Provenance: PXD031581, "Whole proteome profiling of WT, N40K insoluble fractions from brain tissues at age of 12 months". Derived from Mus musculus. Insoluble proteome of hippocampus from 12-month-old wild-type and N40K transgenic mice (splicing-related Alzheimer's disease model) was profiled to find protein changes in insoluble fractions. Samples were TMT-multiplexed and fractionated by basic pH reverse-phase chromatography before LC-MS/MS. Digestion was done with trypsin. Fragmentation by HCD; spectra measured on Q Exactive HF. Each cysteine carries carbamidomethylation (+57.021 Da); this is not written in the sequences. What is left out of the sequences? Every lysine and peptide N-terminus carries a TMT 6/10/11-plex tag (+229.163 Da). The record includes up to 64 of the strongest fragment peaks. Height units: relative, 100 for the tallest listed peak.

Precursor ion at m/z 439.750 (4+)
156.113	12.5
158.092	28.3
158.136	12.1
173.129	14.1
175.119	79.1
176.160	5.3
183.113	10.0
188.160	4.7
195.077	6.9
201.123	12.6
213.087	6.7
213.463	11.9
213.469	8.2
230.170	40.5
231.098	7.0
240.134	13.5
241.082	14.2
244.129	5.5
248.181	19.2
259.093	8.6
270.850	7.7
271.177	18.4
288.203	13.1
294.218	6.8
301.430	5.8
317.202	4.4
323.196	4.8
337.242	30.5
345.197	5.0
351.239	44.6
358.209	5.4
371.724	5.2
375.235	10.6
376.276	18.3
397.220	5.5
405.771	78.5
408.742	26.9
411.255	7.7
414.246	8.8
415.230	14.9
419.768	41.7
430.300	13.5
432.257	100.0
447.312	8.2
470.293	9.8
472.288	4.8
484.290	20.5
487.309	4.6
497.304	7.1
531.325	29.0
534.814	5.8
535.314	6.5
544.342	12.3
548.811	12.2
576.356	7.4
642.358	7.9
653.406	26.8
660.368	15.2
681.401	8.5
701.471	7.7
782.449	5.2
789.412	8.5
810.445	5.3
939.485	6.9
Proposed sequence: KNHEEEVGSLR (0.99)
Molecular formula: C69[13C]8H128N20[15N]2O24 | Calculated mass: 1754.9681 Da | Explained intensity: 59% | Bond coverage: 10 of 10 | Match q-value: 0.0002 | Residues whose order the peaks leave open: none
Ions assigned: y1-17 at 158.09, int(SL-28) at 173.13, y1 at 175.12, int(SL-18) at 183.11, int(SL) at 201.12, tag ion at 230.17, int(EE-28) at 231.10, int(EE-18) at 241.08, int(VGS) at 244.13, int(EE) at 259.09, y2-17 at 271.18, y2 at 288.20, b1(2+) at 294.22, b4(3+) at 323.20, b2(2+) at 351.24, y3-17 at 358.21, y3 at 375.24, b3-17(2+) at 411.26, y4-18 at 414.25, y4-17 at 415.23, b3(2+) at 419.77, y4 at 432.26, b4(2+) at 484.29, y5 at 531.33, b5(2+) at 548.81, y6-18 at 642.36, y6 at 660.37, b2 at 701.47, y7 at 789.41